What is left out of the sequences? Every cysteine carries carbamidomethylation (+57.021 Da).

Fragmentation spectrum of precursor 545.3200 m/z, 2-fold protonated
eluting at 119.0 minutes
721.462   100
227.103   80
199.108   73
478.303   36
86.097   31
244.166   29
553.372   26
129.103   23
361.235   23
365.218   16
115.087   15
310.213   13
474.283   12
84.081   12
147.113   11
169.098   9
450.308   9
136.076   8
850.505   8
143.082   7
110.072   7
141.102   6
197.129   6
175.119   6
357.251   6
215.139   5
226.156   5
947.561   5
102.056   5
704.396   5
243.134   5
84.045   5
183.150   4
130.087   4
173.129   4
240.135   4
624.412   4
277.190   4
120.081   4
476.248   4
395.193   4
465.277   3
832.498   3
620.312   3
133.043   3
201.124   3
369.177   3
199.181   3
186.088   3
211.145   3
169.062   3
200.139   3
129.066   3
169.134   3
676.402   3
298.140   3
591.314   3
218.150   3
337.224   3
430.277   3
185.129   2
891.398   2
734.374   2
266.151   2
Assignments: 147.113 = y(1) +K | 244.166 = y(2) +P | 357.251 = y(3) +L | 553.372 = y(5) +PV | 277.190 = y(5)^2 | 624.412 = y(6) +A | 721.462 = y(7) +P | 361.235 = y(7)^2 | 850.505 = y(8) +E | 947.561 = y(9) +P | 474.283 = y(9)^2 | 143.082 = b(2) +AA | 240.135 = b(3) +P | 369.177 = b(4) +E | 129.103 = y(1)-H2O | 130.087 = y(1)-NH3 | 226.156 = y(2)-H2O | 832.498 = y(8)-H2O | 465.277 = y(9)-H2O^2 | 115.087 = a(2) | 141.102 = AP-CO internal | 169.098 = AP internal | 169.134 = PV-CO internal | 183.150 = LP-CO internal | 197.129 = PV internal | 199.108 = PE-CO internal | 211.145 = LP internal | 227.103 = PE internal | 266.151 = PAP internal | 298.140 = APE internal | 310.213 = PVL internal | 365.218 = PAPV internal | 395.193 = APEP internal | 478.303 = PAPVL internal | 591.314 = PEPAPV internal | 84.045 = imm E-H2O | 84.081 = imm K-NH3 | 86.097 = imm L/I | 102.056 = imm E
Top hit: AAPEPAPVLPK
Reliability: 0.99
Other candidates: n/a
PTMs: none | Chemical formula: C51H84N12O14 | Theoretical neutral mass: 1088.6230 Da | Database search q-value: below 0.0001 | Source protein: Calpastatin (cast, A0A8M3ALB2) | Protein positions: 673-683 | Taxon: Danio rerio | Neutral mass: 1088.625 Da

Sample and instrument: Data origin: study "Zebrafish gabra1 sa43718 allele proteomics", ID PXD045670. The sample material stems from Danio rerio. Recorded for this sample: material: whole brain homogenate. Enzymatic digestion was performed using trypsin. Source instrument: Q Exactive.